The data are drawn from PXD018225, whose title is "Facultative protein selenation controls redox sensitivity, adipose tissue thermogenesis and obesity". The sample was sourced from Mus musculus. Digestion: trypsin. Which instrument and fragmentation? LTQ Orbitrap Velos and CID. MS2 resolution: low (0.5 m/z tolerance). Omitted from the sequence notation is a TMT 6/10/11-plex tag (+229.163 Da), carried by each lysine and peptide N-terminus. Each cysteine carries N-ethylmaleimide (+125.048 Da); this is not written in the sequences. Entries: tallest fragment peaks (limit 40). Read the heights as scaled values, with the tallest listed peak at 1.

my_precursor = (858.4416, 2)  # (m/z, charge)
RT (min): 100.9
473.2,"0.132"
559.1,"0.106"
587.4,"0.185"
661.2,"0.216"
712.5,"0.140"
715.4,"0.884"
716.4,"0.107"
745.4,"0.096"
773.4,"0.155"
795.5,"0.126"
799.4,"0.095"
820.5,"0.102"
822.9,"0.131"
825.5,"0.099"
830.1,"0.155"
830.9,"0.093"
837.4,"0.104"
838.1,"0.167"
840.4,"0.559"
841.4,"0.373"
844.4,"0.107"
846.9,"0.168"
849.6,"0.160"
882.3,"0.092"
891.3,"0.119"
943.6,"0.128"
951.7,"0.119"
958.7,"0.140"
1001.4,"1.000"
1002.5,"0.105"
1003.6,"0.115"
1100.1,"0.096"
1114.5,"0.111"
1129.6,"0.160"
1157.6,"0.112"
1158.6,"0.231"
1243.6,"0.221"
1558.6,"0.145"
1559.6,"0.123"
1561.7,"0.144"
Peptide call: CEWIDLENLAR
Probability correct: 99%
Precursor mass error: +7.9 ppm | Bond coverage: 5 of 10 | Stretches of unproven order: C1-E2, I4-D5, N8-R11
Peak annotations:
473.2  y4
587.4  b2
715.4  y6
716.4  y6 isotope
745.4  a3
773.4  b3
849.6  precursor-H2O++
943.6  y8
1001.4  b5
1002.5  b5 isotope
1114.5  b6
1129.6  y9
1243.6  b7